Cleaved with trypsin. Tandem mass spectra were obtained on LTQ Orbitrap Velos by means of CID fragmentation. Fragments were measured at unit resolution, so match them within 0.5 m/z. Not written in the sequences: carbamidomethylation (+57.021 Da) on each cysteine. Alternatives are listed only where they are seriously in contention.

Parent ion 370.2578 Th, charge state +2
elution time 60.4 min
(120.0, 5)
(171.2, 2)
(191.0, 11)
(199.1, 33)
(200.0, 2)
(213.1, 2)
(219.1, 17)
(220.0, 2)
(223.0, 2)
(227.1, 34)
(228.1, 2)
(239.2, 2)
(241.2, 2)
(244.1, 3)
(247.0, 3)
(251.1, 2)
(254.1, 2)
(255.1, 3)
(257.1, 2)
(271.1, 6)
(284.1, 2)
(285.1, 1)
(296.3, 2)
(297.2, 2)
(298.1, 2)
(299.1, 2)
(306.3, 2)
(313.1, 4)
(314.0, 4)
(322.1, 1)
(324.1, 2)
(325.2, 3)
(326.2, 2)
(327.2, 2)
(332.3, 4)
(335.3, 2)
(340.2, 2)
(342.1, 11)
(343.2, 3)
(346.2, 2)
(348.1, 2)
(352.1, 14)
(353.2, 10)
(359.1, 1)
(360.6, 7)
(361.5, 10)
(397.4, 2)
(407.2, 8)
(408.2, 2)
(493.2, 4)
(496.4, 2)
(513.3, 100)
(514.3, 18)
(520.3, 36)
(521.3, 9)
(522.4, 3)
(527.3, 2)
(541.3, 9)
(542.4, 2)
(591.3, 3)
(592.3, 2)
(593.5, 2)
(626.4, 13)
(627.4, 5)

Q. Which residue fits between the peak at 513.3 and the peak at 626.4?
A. Taking the difference yields 113.1, in agreement with leucine or isoleucine (L/I), residue mass 113.1.

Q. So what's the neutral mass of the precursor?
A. 738.501 Da, where the mass equals 2 times (m/z − 1.00728).

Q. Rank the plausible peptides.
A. ILGLVPK (almost certain, 98%)

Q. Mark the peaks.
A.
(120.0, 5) ?
(171.2, 2) ?
(191.0, 11) ?
(199.1, 33) a2
(200.0, 2) ?
(213.1, 2) ?
(219.1, 17) ?
(220.0, 2) ?
(223.0, 2) ?
(227.1, 34) b2
(228.1, 2) ?
(239.2, 2) ?
(241.2, 2) ?
(244.1, 3) y2
(247.0, 3) ?
(251.1, 2) ?
(254.1, 2) ?
(255.1, 3) ?
(257.1, 2) ?
(271.1, 6) ?
(284.1, 2) ?
(285.1, 1) ?
(296.3, 2) ?
(297.2, 2) ?
(298.1, 2) ?
(299.1, 2) ?
(306.3, 2) ?
(313.1, 4) ?
(314.0, 4) ?
(322.1, 1) ?
(324.1, 2) ?
(325.2, 3) y3-H2O
(326.2, 2) ?
(327.2, 2) ?
(332.3, 4) ?
(335.3, 2) ?
(340.2, 2) ?
(342.1, 11) ?
(343.2, 3) ?
(346.2, 2) ?
(348.1, 2) ?
(352.1, 14) ?
(353.2, 10) ?
(359.1, 1) ?
(360.6, 7) ?
(361.5, 10) precursor-H2O 2+
(397.4, 2) ?
(407.2, 8) ?
(408.2, 2) ?
(493.2, 4) ?
(496.4, 2) ?
(513.3, 100) y5
(514.3, 18) y5 M+1
(520.3, 36) ?
(521.3, 9) ?
(522.4, 3) ?
(527.3, 2) ?
(541.3, 9) ?
(542.4, 2) ?
(591.3, 3) ?
(592.3, 2) ?
(593.5, 2) b6
(626.4, 13) y6
(627.4, 5) y6 M+1

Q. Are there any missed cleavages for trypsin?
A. Missed sites: 0.

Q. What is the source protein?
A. Glutamine-dependent NAD(+) synthetase (nadE, Q1CXA5), residues 107 to 113.

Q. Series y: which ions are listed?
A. y2, y5 and y6.

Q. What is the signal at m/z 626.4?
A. That's y6 at m/z 626.4, in other words the last 6 residues (LGLVPK), charge 1+.